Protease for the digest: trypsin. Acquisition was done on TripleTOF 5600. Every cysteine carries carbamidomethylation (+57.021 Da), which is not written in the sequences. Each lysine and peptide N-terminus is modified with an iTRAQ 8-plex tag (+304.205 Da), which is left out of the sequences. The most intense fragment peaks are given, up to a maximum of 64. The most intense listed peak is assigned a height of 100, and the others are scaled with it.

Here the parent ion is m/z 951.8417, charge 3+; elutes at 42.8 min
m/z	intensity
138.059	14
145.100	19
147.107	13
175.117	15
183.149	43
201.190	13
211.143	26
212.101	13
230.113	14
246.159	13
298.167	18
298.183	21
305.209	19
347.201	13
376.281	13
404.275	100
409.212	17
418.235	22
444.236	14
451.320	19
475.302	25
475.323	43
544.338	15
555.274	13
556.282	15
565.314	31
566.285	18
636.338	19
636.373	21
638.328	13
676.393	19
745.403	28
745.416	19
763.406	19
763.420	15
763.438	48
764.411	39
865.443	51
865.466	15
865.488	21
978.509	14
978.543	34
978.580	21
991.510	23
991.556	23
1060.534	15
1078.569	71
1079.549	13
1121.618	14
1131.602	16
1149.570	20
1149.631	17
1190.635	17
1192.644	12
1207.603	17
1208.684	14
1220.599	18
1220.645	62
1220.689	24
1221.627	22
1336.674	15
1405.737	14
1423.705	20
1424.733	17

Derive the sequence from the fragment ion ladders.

The 3+ precursor ion, m/z 951.8417, has neutral mass 2852.503 Da.

Start at 19.018 (water plus a proton) and follow the y series from the C-terminus:
y1 175.117: +156.099 = R
y2 246.159: +71.042 = A
y3 347.201: +101.042 = T
y4 418.235: +71.034 = A
y5 565.314: +147.079 = F
y6 636.338: +71.024 = A
y7 764.411: +128.073 = Q
y8 865.443: +101.032 = T
y9 978.543: +113.100 = L/I
y 1336.674: +358.131 = a gap (residues unknown)
y 1423.705: +87.031 = S
From: last y ion; to: whole peptide (MH+); difference: 1429.81 = a gap (residues unknown)

b ions read from the N-terminal end; the starting point is a proton (1.007):
b1 404.275: +403.268 = V with the terminal +304.21
b2 475.323: +71.048 = A
b4 676.393: +201.070 = perhaps N + S (order unknown)
b5 763.420: +87.027 = S
b 1078.569: +315.149 = a gap (residues unknown)
b 1220.645: +142.076 = maybe A + A

Between the cleavages of b 1220.645 and y 1423.705, by the precursor mass: 210.17 = a gap (residues unknown)

Combined: VA{201.070}S{315.149}{142.076}{210.17}S{358.131}LTQAFATAR. These steps give only the mass of each gap. Read L as L or I.

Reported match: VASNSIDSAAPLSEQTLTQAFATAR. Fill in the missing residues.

SN weighs 201.075, for the gap of 201.070.
IDS weighs 315.143, for the gap of 315.149.
AA weighs 142.074, for the gap of 142.076.
PL weighs 210.137, for the gap of 210.17.
EQT weighs 358.149, for the gap of 358.131.
Whole peptide: calculated 2852.482 Da, measured 2852.503.

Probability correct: 99%
Assignments:
* 404.28 = b1
* 1078.57 = b8
* 1220.65 = b10
* 865.44 = y8
* 475.32 = b2
* 183.15 = PL-CO internal
* 764.41 = y7
* 978.54 = y9
* 565.31 = y5
* 211.14 = PL internal
* 991.56 = b7
* 418.24 = y4
* 1423.71 = y13
* 305.21 = cleaved tag
* 636.34 = y6
* 745.42 = b5-H2O
* 676.39 = b4
* 1190.64 = y11-NH3
* 1131.60 = b9-H2O
* 175.12 = y1
* 1336.67 = y12
* 544.34 = b3-H2O
* 763.42 = b5
* 230.11 = QT internal
* 555.27 = PLSEQ internal
* 376.28 = a1
* 246.16 = y2
* 347.20 = y3
* 212.10 = QT-H2O internal
* 1192.64 = a10